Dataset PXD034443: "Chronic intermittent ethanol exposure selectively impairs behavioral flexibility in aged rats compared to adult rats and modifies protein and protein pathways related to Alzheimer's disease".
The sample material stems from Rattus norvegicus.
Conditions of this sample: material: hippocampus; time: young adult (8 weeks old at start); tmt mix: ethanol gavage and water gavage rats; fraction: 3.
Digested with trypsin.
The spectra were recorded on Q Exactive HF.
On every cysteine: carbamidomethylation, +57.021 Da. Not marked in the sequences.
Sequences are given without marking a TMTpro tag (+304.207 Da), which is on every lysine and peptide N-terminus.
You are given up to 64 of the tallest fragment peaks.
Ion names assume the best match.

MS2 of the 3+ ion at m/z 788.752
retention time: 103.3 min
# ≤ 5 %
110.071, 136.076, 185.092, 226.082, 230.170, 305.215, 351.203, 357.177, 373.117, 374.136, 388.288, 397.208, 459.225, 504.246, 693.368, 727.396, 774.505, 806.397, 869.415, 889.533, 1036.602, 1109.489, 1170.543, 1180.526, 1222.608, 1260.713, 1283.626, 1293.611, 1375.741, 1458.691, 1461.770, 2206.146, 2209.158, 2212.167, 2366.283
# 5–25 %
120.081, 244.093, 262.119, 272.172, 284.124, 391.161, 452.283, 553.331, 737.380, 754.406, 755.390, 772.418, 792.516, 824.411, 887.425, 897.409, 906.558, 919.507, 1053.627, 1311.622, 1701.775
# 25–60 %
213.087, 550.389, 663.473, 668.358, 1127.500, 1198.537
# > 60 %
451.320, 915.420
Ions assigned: 120.081 = imm. F; 185.092 = int(PD-CO); 213.087 = int(PD); 226.082 = int(NE-H2O); 244.093 = int(NE); 262.119 = int(FN); 284.124 = int(PDA); 305.215 = cleaved tag; 357.177 = int(NEL); 373.117 = int(CPD); 391.161 = int(FNE); 397.208 = int(PDAL); 451.320 = y1; 452.283 = b1; 504.246 = int(LFNE); 550.389 = y2; 553.331 = b2; 663.473 = y3; 668.358 = b3; 727.396 = a4; 737.380 = b4-H2O; 755.390 = b4; 774.505 = y4-H2O; 792.516 = y4; 887.425 = a5; 889.533 = y5-NH3; 897.409 = b5-H2O; 906.558 = y5; 915.420 = b5; 1036.602 = y6-NH3; 1053.627 = y6; 1109.489 = b7-H2O; 1127.500 = b7; 1170.543 = a8; 1180.526 = b8-H2O; 1198.537 = b8; 1283.626 = a9; 1293.611 = b9-H2O; 1311.622 = b9; 1458.691 = b10; 1701.775 = b12
Proposed peptide: FTDSCPDALFNELVK
ID confidence: almost certain
Modifications: only the fixed ones
Formula: C94[13C]14H168N20[15N]4O32S
Calculated mass: 2363.2328 Da
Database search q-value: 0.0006
Source protein: Syntaxin-binding protein 1 (Stxbp1, P61765)
Taxon: Rattus norvegicus
Observed mass: 2363.234 Da
Cleavage: one end was not made by the enzyme
Order not shown by the fragments: P6-D7